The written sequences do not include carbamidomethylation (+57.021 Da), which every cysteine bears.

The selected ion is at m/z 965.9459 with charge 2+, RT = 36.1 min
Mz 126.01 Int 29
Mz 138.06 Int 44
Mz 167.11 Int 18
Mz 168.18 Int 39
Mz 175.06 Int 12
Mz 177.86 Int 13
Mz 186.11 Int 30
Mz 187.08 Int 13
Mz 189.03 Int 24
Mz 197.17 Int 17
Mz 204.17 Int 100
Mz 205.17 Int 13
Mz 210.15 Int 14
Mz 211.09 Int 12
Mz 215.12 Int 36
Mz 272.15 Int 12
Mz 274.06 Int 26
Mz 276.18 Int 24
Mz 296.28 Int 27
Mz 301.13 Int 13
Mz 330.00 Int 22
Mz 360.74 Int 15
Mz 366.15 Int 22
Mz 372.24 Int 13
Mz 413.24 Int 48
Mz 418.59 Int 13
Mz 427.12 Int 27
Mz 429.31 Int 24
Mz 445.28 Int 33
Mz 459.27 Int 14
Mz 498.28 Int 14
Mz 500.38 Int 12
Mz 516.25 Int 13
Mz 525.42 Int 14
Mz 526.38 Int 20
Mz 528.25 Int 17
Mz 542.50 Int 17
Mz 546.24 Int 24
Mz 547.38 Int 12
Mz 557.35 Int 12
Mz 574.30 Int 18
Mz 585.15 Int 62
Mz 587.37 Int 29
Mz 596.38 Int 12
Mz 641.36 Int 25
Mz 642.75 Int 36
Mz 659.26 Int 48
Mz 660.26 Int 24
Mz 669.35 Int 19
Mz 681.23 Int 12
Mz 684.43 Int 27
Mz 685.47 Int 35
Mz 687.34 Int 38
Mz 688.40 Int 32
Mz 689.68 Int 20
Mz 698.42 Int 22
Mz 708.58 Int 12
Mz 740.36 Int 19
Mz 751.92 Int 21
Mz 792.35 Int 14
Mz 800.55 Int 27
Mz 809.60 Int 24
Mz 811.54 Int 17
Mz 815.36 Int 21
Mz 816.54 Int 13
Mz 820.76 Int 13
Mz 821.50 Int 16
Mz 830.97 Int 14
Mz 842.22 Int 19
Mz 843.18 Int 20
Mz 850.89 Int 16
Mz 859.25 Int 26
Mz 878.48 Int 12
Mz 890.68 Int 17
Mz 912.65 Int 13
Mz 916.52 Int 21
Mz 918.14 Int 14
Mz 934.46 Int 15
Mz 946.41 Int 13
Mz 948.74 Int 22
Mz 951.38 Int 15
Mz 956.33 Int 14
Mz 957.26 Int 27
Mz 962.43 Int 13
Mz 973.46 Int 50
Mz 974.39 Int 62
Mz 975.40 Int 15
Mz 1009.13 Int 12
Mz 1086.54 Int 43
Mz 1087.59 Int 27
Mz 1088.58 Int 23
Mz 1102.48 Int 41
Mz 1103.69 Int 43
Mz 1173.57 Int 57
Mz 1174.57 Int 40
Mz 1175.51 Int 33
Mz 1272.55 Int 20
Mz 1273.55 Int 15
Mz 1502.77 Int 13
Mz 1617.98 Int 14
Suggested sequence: LTVDDDVAEGTMVGDHTR
Reliability: confident
Could also be: none in contention
Precursor mass error: +1.8 ppm
Share of listed intensity explained: 34%
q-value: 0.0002
Order not fixed by the main ion series: L1-T2, V3-D4
Ion assignments: y5 585.15, y11 1173.57, y9 973.46, b6 659.26, y3 413.24, y10 1102.48, y11 isotope 1174.57, b2 215.12, y13-H2O++ 685.47, y11++ 587.37, b3-H2O 296.28, y6 684.43, b6-H2O 641.36, y2 276.18, b4 429.31, b6 isotope 660.26, y8 916.52, y14++ 751.92, y7 815.36, y12 1272.55, b7-H2O 740.36, y4 528.25, b2-H2O 197.17, y12 isotope 1273.55, a5 516.25, y14 1502.77, y7 isotope 816.54, y1 175.06

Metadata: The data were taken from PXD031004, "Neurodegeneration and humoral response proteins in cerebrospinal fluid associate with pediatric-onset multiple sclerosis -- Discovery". The origin of the sample is Homo sapiens. Experimental condition: material: cerebrospinal fluid; time: first demyelinating attack. Proteolytic enzyme: trypsin. The mass spectrometer used for acquisition was Orbitrap Fusion. Low-resolution MS/MS; allow 0.5 m/z on fragment masses.